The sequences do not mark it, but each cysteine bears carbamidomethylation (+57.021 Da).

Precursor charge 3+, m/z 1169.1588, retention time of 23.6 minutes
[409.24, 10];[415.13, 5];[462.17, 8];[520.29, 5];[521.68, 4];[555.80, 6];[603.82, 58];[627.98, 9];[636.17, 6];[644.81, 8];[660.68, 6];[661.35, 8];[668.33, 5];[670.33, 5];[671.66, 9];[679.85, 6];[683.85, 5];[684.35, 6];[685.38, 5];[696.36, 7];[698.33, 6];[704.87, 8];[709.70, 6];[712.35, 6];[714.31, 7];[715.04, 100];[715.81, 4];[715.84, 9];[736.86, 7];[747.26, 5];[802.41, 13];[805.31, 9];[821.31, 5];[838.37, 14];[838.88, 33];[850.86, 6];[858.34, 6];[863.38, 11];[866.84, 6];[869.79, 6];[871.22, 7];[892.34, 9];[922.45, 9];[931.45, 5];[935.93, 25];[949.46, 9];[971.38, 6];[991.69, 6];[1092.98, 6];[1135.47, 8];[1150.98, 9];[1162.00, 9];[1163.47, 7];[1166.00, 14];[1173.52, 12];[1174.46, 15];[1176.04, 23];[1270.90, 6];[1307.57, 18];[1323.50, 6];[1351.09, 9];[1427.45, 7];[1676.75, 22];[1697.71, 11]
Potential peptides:
1) NM[Oxidation]EAASNASPADM[Oxidation]PTDPGSHSSNATNSVEPTGGSGK (0.60)
2) anything else (0.40)
Identified fragments:
  935.93 y20^2
  1307.57 y27^2
  1166.00 y24^2
  805.31 b8
  892.34 b9
  1351.09 y28^2
  462.17 b4
  1163.47 prec-17^3
  971.38 b10-18

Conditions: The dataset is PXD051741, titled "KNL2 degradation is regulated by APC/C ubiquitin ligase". Biological source: Arabidopsis thaliana. Sample conditions: extract: IgG bead affinity purification, in-gel tryptic digest. Digestion protease: trypsin. Spectra from maXis.